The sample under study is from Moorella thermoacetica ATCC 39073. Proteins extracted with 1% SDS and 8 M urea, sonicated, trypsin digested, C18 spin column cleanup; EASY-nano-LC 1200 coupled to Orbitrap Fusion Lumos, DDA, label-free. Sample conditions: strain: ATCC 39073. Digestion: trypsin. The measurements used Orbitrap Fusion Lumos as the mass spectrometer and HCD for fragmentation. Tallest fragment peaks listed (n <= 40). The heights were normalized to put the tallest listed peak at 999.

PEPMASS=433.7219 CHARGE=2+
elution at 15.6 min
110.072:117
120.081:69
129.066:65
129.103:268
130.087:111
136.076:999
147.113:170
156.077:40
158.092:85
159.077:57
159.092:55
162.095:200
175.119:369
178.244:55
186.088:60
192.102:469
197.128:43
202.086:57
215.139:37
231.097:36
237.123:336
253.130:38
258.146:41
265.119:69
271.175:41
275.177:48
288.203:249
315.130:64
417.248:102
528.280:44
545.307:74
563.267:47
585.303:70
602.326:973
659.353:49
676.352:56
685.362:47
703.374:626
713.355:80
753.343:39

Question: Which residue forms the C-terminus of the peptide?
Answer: Arginine, symbol R.

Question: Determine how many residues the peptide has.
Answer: It has 7 residues.

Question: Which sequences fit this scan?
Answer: YTGQEIR
Probability correct: 99%

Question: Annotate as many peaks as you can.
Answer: 136.076: Y immonium | 158.092: y_1-NH3+ | 159.077: internal TG | 175.119: y_1+ | 186.088: internal GQ | 237.123: a_2+ | 265.119: b_2+ | 271.175: y_2-NH3+ | 288.203: y_2+ | 315.130: internal GQE | 417.248: y_3+ | 528.280: y_4-NH3+ | 545.307: y_4+ | 585.303: y_5-NH3+ | 602.326: y_5+ | 685.362: y_6-H2O+ | 703.374: y_6+

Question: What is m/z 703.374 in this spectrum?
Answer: The annotation at m/z 703.374 is y_6+, which stands for the last 6 residues (TGQEIR), charge 1+.

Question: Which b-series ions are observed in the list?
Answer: b2.

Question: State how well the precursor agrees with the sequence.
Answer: The mass error is -0.2 ppm, as the calculated m/z is 433.7220.